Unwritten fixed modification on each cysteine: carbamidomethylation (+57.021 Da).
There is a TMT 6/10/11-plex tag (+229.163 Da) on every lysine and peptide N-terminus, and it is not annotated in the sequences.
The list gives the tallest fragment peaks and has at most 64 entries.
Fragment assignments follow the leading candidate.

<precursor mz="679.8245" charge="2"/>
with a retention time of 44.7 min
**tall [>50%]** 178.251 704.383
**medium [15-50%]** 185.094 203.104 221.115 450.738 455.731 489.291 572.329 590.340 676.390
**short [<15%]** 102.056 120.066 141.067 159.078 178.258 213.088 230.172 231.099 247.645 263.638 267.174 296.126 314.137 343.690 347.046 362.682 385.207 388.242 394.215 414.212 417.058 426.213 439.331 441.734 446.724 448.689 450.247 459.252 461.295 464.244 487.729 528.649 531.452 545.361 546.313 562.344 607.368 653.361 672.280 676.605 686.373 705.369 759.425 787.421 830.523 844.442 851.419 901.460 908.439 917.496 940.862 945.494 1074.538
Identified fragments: {"120.066": "y1 +T", "221.115": "y2 +T", "388.242": "b2 +TG", "489.291": "b3 +T", "590.340": "b4 +T", "704.383": "b5 +N", "851.419": "b6 +M[Oxidation]", "908.439": "b7 +G", "102.056": "y1-H2O", "203.104": "y2-H2O", "572.329": "b4-H2O", "686.373": "b5-H2O", "787.421": "b6-CH4SO", "844.442": "b7-CH4SO", "945.494": "b8-CH4SO", "1074.538": "b9-CH4SO", "461.295": "a3", "562.344": "a4", "676.390": "a5", "230.172": "tag ion"}
Proposed sequence: TGTTNM[Oxidation]GTETT
Conf.: confident, 99%
Other possibilities: none
Mods: oxidation on M6
Elemental formula: C50[13C]4H92N13[15N]O24S
Calculated mass: 1357.6234 Da
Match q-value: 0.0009
Observed mass: 1357.634 Da
Cleavage: one end was not made by the enzyme
Order not fixed by the main ion series: T1-G2, T8-E9

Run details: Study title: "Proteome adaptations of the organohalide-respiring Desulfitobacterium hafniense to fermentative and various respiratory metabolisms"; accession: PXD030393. Sample species: Desulfitobacterium hafniense DCB-2. The sample: strain: DCB-2; material: cells; extract: OFF-Gel peptide fraction; fraction: 01. The digest was prepared with trypsin. MS instrument: Orbitrap Fusion Lumos | fragmentation: HCD.